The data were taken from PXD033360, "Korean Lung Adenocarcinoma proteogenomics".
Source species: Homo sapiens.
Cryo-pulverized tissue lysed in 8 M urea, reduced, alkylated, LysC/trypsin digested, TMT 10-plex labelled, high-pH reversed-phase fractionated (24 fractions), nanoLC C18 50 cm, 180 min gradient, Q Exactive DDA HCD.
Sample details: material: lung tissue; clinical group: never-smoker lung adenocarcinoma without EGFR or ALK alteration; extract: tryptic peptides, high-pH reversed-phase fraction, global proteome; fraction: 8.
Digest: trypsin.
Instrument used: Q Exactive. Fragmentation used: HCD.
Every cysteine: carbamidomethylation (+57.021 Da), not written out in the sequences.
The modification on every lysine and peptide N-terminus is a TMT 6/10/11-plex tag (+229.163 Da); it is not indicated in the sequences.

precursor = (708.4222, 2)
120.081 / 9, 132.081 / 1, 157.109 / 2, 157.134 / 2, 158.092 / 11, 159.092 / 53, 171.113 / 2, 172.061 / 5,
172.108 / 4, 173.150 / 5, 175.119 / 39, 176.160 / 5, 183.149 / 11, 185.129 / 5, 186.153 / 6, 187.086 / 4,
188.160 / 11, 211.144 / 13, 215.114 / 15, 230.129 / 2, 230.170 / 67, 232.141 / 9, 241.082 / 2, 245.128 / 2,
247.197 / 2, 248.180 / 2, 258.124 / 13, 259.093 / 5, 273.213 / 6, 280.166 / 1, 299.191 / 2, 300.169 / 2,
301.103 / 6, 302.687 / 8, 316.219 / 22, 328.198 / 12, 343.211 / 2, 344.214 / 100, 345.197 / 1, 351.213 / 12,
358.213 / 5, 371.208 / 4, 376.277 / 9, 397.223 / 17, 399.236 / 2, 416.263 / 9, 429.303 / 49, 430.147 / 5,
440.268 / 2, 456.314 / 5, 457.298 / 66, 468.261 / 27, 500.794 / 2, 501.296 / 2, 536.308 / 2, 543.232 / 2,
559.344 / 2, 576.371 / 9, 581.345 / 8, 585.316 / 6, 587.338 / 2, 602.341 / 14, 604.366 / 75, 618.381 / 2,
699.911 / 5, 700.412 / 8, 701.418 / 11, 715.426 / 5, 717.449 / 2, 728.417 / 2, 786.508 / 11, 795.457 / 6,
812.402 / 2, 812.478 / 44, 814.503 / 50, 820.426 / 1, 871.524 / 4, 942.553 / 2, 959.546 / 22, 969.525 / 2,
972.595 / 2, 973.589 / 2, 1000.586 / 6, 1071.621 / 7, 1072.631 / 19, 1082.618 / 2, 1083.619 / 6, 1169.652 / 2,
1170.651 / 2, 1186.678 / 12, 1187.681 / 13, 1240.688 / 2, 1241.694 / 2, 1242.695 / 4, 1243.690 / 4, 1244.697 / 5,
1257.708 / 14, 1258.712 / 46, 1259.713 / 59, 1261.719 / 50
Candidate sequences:
1. NIFPIWALGR (high)
PTMs: only the fixed ones
Calculated mass: 1414.8288 Da
Precursor mass error: +0.7 ppm
Intensity explained: 71%
Bond coverage: 9 of 9
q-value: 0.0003
Source protein: Lanosterol synthase (LSS, P48449)
Order not fixed by the main ion series: none
Ion assignments: 120.081 (imm F), 157.109 (y1-H2O), 157.134 (int AL-CO), 158.092 (y1-NH3), 159.092 (imm W), 171.113 (int LG), 175.119 (y1), 183.149 (int PI-CO), 185.129 (int AL), 211.144 (int PI), 215.114 (y2-NH3), 230.129 (int WA-CO), 230.170 (whole tag), 232.141 (y2), 245.128 (int FP), 258.124 (int WA), 300.169 (int IW), 316.219 (a1), 328.198 (y3-NH3), 344.214 (b1), 358.213 (y6²⁺), 371.208 (int IWA), 397.223 (int PIW), 399.236 (y4-NH3), 416.263 (y4), 429.303 (a2), 440.268 (b2-NH3), 457.298 (b2), 468.261 (int PIWA), 576.371 (a3), 581.345 (int PIWAL), 585.316 (y5-NH3), 587.338 (b3-NH3), 602.341 (y5), 604.366 (b3), 699.911 (precursor-NH3²⁺), 700.412 (precursor-NH3²⁺ M+1), 701.418 (b4), 715.426 (y6), 786.508 (a5), 795.457 (y7-NH3), 812.478 (y7), 814.503 (b5), 959.546 (y8), 1000.586 (b6), 1071.621 (b7), 1072.631 (y9)